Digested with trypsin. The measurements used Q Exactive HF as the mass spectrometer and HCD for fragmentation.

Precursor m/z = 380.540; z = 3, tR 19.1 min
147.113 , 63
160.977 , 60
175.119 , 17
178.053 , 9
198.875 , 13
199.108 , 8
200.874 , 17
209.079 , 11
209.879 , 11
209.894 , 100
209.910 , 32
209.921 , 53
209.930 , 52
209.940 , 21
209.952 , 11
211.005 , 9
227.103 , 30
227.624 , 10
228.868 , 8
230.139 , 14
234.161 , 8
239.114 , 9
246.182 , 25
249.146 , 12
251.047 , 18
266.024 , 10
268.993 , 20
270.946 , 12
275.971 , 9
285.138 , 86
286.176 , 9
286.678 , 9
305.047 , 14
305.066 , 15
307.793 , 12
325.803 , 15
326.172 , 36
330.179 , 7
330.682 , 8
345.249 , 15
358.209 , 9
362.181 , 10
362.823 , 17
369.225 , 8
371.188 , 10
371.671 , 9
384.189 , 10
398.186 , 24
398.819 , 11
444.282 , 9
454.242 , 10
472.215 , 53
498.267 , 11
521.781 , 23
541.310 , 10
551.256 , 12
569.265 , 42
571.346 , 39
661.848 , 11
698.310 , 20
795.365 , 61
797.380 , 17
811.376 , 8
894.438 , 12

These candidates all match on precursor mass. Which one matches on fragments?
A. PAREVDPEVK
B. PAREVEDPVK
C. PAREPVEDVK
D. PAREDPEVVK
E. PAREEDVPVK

Candidate D: PAREDPEVVK.

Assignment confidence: 99%
Annotated peaks:
- y1, 147.113
- b4^2+, 227.624
- y2, 246.182
- b5^2+, 285.138
- y5^2+, 286.176
- internal PEV, 326.172
- y3, 345.249
- b7^2+, 398.186
- b4, 454.242
- internal ARED, 472.215
- y9^2+, 521.781
- b5-18, 551.256
- b5, 569.265
- y5, 571.346
- b7, 795.365
- b8, 894.438